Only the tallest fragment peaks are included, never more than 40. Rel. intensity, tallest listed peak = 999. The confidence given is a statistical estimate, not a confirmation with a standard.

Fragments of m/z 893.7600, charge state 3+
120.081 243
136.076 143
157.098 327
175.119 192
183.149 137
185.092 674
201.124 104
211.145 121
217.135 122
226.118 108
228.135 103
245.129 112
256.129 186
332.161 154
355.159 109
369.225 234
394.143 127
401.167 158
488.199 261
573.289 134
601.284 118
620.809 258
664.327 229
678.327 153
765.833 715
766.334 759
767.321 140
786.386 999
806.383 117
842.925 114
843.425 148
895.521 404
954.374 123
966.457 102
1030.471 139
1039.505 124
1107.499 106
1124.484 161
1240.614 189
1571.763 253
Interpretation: SPSTDIFDMIPFSPISHQSSMPTR via the M+1 peak (0.90)
PTMs: none
Calculated monoisotopic mass: 2677.2516 Da
Cleavages seen: 11 of 23
Protein match: PTB domain-containing engulfment adapter protein 1 (GULP1, Q9UBP9)
Annotation: 120.081: imm F; 157.098: a2; 175.119: y1; 183.149: internal IP-28; 185.092: b2; 201.124: internal IS; 211.145: internal IP; 217.135: internal PF-28; 245.129: internal PF; 332.161: internal PFS; 355.159: b4-18; 394.143: internal FDM; 401.167: internal PSTD; 488.199: b5; 573.289: y5-18; 601.284: b6; 620.809: y11^2+; 664.327: y12^2+; 678.327: y6; 786.386: y14^2+; 806.383: y7; 842.925: y15^2+; 843.425: y15^2+ iso1; 1030.471: y9; 1039.505: y18^2+; 1107.499: b10; 1240.614: y11; 1571.763: y14

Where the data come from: The biological material was derived from Homo sapiens. The enzyme used for digestion was trypsin. Ion dissociation was performed by HCD.